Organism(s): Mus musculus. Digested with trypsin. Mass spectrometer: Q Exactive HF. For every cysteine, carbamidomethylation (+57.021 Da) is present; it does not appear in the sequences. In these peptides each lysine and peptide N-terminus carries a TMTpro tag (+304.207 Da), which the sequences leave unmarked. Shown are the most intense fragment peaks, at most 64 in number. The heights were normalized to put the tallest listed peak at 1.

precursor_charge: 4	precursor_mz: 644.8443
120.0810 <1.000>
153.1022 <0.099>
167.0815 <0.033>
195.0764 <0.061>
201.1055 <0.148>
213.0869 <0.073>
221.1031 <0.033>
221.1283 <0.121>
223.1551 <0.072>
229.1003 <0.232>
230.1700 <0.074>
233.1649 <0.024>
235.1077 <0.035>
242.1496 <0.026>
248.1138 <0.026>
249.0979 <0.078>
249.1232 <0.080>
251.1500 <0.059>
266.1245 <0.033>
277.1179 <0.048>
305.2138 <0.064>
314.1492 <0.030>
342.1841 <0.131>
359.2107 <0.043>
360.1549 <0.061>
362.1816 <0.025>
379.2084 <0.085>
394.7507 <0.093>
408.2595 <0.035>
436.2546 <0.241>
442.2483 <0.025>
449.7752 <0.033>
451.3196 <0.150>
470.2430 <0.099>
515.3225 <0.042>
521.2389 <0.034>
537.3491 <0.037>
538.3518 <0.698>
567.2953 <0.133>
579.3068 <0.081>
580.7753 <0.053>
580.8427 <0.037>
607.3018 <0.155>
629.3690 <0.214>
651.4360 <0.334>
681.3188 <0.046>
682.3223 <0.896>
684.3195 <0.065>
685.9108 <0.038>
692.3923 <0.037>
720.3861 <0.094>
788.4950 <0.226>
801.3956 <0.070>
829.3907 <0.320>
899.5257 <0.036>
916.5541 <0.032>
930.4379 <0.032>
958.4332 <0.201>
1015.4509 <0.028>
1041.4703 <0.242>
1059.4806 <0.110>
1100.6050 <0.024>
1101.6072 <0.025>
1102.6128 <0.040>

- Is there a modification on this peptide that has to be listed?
  Negative.

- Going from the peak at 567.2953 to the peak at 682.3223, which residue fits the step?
  Peak-to-peak difference 115.0270; matches aspartate (D), residue mass 115.0269.

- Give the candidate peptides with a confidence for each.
  MMDFETFLPMLQHISK
ID confidence: 99%

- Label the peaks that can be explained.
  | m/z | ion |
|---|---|
| 120.0810 | immonium F |
| 201.1055 | int. PM-CO |
| 221.1283 | int. TF-CO |
| 223.1551 | int. HI-CO |
| 229.1003 | int. PM |
| 242.1496 | int. LQ |
| 249.1232 | int. TF |
| 251.1500 | int. HI |
| 266.1245 | int. QH |
| 277.1179 | int. FE |
| 305.2138 | whole tag |
| 342.1841 | int. LPM |
| 379.2084 | int. LQH |
| 394.7507 | y4²⁺ |
| 408.2595 | a1 |
| 436.2546 | b1 |
| 449.7752 | y5-H2O²⁺ |
| 451.3196 | y1 |
| 470.2430 | int. PMLQ |
| 515.3225 | y6²⁺ |
| 538.3518 | y2 |
| 567.2953 | b2 |
| 580.8427 | y7²⁺ |
| 607.3018 | int. PMLQH |
| 629.3690 | y8²⁺ |
| 651.4360 | y3 |
| 682.3223 | b3 |
| 685.9108 | y9²⁺ |
| 720.3861 | int. PMLQHI |
| 788.4950 | y4 |
| 801.3956 | a4 |
| 829.3907 | b4 |
| 899.5257 | y5-NH3 |
| 916.5541 | y5 |
| 930.4379 | a5 |
| 958.4332 | b5 |
| 1041.4703 | b6-H2O |
| 1059.4806 | b6 |

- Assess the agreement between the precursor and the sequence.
  m/z (calc) = 644.8447; error = -0.7 ppm.

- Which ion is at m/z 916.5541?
  m/z 916.5541 corresponds to y5, i.e. the last 5 residues (QHISK), charge 1+.

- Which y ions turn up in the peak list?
  y1, y2, y3, y4, y5, y6, y7, y8 and y9.